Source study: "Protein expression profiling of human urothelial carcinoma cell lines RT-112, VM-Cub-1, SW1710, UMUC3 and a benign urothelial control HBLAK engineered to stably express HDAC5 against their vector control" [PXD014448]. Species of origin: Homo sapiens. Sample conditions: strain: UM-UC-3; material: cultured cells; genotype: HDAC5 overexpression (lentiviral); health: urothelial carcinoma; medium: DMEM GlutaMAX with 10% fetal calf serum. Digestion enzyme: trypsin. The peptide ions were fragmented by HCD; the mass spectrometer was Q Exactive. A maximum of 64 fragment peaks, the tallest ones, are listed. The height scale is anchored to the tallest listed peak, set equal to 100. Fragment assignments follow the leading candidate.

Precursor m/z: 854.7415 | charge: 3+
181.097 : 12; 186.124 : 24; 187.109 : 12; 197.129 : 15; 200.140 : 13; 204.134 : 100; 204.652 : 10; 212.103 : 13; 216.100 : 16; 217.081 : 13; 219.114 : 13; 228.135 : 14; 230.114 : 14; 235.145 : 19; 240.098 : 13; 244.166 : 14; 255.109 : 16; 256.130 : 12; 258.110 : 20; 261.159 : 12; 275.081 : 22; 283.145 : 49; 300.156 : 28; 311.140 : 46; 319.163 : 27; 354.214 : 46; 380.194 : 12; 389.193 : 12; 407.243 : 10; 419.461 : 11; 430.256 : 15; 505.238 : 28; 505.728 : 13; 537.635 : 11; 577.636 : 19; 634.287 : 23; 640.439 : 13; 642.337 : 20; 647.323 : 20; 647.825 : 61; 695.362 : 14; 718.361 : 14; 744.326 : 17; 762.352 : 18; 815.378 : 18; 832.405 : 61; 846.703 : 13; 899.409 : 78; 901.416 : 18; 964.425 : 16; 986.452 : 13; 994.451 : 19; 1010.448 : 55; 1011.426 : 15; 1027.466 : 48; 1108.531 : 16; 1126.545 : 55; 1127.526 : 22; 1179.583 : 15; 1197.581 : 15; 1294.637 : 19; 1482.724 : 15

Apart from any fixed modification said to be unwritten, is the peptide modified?
Yes. Modification(s): carbamidomethylation on C6.

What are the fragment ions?
204.134: y2 +GK, 319.163: y3 +D, 505.238: y4 +W, 634.287: y5 +E, 762.352: y6 +Q, 899.409: y7 +H, 1027.466: y8 +Q, 1126.545: y9 +V, 1482.724: y13, 718.361: b6, 832.405: b7 +N, 186.124: y2-H2O, 187.109: y2-NH3, 744.326: y6-H2O, 1010.448: y8-NH3, 505.728: y8-NH3^2, 1108.531: y9-H2O, 647.323: y11-NH3^2, 994.451: y17-NH3^2, 815.378: b7-NH3, 200.140: VQ-CO internal, 212.103: TQ-H2O internal, 217.081: TD internal, 228.135: VQ internal, 230.114: TQ internal, 240.098: QE-H2O internal, 258.110: QE internal, 275.081: C[+57.0215]N internal

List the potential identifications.
KTQTVC[+57.0215]NFTDGALVQHQEWDGK [confident, 99%]

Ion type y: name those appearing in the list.
y2, y3, y4, y5, y6, y7, y8, y9 and y13.